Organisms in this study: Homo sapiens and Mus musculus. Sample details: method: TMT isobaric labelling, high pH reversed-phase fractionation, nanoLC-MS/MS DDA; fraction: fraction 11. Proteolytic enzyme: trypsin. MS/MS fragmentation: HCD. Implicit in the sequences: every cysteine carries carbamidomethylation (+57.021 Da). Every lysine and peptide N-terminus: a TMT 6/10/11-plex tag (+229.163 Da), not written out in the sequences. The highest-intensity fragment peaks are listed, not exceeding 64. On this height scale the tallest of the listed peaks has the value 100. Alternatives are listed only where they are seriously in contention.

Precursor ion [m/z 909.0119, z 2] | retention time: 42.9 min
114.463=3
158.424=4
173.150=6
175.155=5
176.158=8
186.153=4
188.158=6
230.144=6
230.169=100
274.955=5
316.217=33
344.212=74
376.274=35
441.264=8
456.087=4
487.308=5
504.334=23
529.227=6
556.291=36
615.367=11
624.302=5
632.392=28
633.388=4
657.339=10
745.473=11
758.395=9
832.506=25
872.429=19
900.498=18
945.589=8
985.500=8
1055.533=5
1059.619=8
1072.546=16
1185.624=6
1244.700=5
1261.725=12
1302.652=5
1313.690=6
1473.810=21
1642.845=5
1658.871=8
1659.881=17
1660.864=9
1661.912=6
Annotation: whole tag (230.169), a1 (316.217), b1 (344.212), y1 (376.274), b2 (441.264), y2-NH3 (487.308), y2 (504.334), internal PDTTN (529.227), b3 (556.291), y3-NH3 (615.367), y3 (632.392), b4 (657.339), y4 (745.473), b5 (758.395), y5 (832.506), b6 (872.429), prec-NH3^2 (900.498), y6 (945.589), b7 (985.500), y7 (1059.619), b8 (1072.546), b9 (1185.624), y9-NH3 (1244.700), y9 (1261.725), b10 (1313.690), y11 (1473.810)
Best match: NPDTTNLSIQQK
Probability: 99%
Competing matches: nothing close
Modifications: only the fixed ones
Elemental formula: C72[13C]8H135N19[15N]2O26
Calculated monoisotopic mass: 1816.0096 Da
Precursor error: -0.2 ppm
Intensity explained: 83%
Bonds covered: 11 of 11
From protein: Sentrin-specific protease 6 (Senp6, B7ZWN9)
Protein positions: 752-763
Measured neutral mass: 1816.009 Da
Residues whose order the peaks leave open: none